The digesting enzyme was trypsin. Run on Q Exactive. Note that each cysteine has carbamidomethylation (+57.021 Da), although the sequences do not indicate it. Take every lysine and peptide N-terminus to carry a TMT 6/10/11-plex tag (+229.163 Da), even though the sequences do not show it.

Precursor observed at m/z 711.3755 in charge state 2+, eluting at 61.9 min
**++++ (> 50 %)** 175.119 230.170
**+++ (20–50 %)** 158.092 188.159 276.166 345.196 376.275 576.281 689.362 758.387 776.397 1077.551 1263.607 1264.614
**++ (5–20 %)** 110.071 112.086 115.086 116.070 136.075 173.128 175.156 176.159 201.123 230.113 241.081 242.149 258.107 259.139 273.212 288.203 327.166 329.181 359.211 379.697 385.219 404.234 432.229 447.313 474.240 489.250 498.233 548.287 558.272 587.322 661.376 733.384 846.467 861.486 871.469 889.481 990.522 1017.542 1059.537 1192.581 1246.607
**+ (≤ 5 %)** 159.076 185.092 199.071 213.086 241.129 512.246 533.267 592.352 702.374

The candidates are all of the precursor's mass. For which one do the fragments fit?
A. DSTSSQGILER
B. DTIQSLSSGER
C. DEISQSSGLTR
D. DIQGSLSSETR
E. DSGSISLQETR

Option E. Per candidate, the matched b and y ions number 7 for A, 3 for B, 6 for C, 5 for D and 15 for E.

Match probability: 0.99
Fragment matches:
- imm R-17, 112.086
- y1-17, 158.092
- int. SI-28, 173.128
- y1, 175.119
- int. SI, 201.123
- int. QE-28, 230.113
- whole tag, 230.170
- int. LQ, 242.149
- int. QE, 258.107
- y2-17, 259.139
- y2, 276.166
- int. SLQ, 329.181
- b1, 345.196
- a2, 404.234
- b2, 432.229
- b3, 489.250
- y4, 533.267
- a4, 548.287
- b4-18, 558.272
- b4, 576.281
- b5, 689.362
- parent-18^2, 702.374
- y6, 733.384
- b6-18, 758.387
- b6, 776.397
- y7, 846.467
- a7, 861.486
- b7-18, 871.469
- b7, 889.481
- y9, 990.522
- b8, 1017.542
- y10-18, 1059.537
- y10, 1077.551